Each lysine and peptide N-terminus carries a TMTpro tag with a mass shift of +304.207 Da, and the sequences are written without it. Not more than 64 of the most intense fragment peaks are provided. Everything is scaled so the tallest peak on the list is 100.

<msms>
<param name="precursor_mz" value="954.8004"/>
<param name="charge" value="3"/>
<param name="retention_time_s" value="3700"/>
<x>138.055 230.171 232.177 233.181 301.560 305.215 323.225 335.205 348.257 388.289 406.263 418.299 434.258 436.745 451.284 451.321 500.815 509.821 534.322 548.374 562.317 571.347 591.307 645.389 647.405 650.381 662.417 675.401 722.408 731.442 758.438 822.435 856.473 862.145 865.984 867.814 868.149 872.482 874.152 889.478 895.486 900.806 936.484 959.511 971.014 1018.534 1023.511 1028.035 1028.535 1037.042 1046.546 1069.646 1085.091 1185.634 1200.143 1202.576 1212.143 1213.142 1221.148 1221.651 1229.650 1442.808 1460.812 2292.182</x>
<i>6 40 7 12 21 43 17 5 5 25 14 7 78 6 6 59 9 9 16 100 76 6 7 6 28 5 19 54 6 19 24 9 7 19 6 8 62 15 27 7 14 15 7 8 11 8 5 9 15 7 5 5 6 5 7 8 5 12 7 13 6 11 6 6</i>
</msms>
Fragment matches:
| m/z | ion |
|---|---|
| 451.32 | y1 +K |
| 548.37 | y2 +P |
| 662.42 | y3 +N |
| 1185.63 | y7 |
| 434.26 | b1 +E |
| 562.32 | b2 +Q |
| 675.40 | b3 +L |
| 822.44 | b4 +M[Oxidation] |
| 936.48 | b5 +N |
| 1023.51 | b6 +S |
| 645.39 | y3-NH3 |
| 731.44 | y4-H3PO4 |
| 500.82 | y6-H3PO4++ |
| 1460.81 | y12-H3PO4 |
| 758.44 | b4-CH4SO |
| 872.48 | b5-CH4SO |
| 959.51 | b6-CH4SO |
| 406.26 | a1 |
| 534.32 | a2 |
| 647.41 | a3 |
| 305.22 | whole tag |
Peptide call: EQLM[Oxidation]NSS[Phospho]LGSGTASLRS[Phospho]NPK as its M+1 isotope
P(correct): 0.70
Lower-ranked matches: EQLM[Oxidation]NSS[Phospho]LGSGTAS[Phospho]LRSNPK as its M+1 isotope 0.05; EQLM[Oxidation]NSSLGSGT[Phospho]ASLRS[Phospho]NPK as its M+1 isotope 0.05; EQLM[Oxidation]NSSLGS[Phospho]GTASLRS[Phospho]NPK as its M+1 isotope 0.05
These differ only in where the modification sits.
From protein: Disks large homolog 4 (Dlg4, Q62108)
Organism: Mus musculus

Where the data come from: Sample from Mus musculus. Conditions of this sample: material: brain. Digest: trypsin. Precursors were fragmented using HCD; instrument: Q Exactive HF.